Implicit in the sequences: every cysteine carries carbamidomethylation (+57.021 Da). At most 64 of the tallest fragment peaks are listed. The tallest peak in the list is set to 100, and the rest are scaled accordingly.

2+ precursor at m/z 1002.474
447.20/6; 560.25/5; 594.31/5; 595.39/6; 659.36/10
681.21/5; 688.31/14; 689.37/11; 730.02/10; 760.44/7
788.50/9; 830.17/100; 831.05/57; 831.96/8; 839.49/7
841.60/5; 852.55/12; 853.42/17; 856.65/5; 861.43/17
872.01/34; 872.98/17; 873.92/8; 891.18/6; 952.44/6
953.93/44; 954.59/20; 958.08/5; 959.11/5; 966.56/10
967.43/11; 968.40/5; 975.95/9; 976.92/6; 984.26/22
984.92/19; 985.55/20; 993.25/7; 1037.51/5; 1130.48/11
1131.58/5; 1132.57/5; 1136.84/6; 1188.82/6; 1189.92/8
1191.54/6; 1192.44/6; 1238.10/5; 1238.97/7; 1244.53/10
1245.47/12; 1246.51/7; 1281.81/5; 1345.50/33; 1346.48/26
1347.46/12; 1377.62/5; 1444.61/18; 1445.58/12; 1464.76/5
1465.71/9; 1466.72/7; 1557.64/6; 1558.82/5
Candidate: SM(+15.99)VLLVTNYDEENGFTR (90%)
Mods: oxidation on M2 | Matched intensity: 23% | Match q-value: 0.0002 | From protein: Flagellar radial spoke protein 1 (RSP1, Q27YU0) | Protein positions: 368-384 | Residues whose order the peaks leave open: S1-L4, N13-R17
Assigned peaks: b4 at 447.20, b5 at 560.25, y5 at 594.31, b6 at 659.36, b7 at 760.44, y7 at 852.55, y8 at 967.43, y8+i at 968.40, b9 at 1037.51, y9 at 1130.48, y9+i at 1131.58, y10 at 1244.53, y11 at 1345.50, y11+i at 1346.48, y12 at 1444.61, y12+i at 1445.58, y13 at 1557.64, y13+i at 1558.82

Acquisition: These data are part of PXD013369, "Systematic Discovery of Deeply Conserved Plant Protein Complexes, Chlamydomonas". The sample comes from Chlamydomonas reinhardtii. Sample conditions: run type: fraction series; strain: UTEX 2337 (cell wall-less); material: whole cells; extract: nuclear extract (CelLytic PN kit); method: size exclusion fractionation (BioSep-SEC-s4000), Orbitrap Fusion; fraction: 14. Proteolytic enzyme: trypsin. MS2 resolution: low (0.5 m/z tolerance).